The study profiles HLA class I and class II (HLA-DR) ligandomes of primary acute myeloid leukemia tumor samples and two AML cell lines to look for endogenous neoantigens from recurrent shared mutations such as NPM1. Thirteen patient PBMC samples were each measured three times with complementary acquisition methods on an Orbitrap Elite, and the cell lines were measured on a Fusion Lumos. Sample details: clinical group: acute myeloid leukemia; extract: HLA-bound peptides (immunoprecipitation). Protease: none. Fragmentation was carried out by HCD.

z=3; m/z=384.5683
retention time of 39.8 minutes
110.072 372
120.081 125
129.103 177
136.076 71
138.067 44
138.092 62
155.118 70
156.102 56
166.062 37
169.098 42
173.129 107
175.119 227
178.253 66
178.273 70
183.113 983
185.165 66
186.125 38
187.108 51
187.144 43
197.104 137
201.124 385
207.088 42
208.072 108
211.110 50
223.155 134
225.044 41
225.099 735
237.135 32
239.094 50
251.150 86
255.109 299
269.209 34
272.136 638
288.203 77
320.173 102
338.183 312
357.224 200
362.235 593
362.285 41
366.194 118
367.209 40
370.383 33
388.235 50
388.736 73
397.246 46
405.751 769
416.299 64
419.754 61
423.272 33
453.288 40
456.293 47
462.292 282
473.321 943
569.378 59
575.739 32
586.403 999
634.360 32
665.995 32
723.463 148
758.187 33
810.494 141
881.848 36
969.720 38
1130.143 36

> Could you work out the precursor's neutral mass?
First m/z − 1.00728, then × 3: 1150.683 Da.

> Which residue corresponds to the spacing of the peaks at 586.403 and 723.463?
Gap of 137.060 observed, consistent with residue mass 137.059 for histidine (H).

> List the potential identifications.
{"EVISHIGKLR": 0.99}

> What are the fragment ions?
imm. H 110.072, y1 175.119, internal GK 186.125, internal SH-CO 197.104, a2 201.124, internal SH-H2O 207.088, b2-H2O 211.110, internal HI-CO 223.155, internal SH 225.099, internal HI 251.150, y2 288.203, internal ISH-H2O 320.173, internal ISH 338.183, y6++ 362.235, y7++ 405.751, y3 416.299, y8-H2O++ 453.288, y4-NH3 456.293, y8++ 462.292, y4 473.321, y5-NH3 569.378, y5 586.403, y6 723.463, y7 810.494

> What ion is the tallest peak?
m/z 586.403: y5, the last 5 residues (IGKLR), charge 1+.

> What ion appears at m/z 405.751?
The ion y7++ accounts for m/z 405.751: the last 7 residues (SHIGKLR), charge 2+.

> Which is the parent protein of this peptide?
Syntaxin-18 (STX18, Q9P2W9), residues 55 to 64.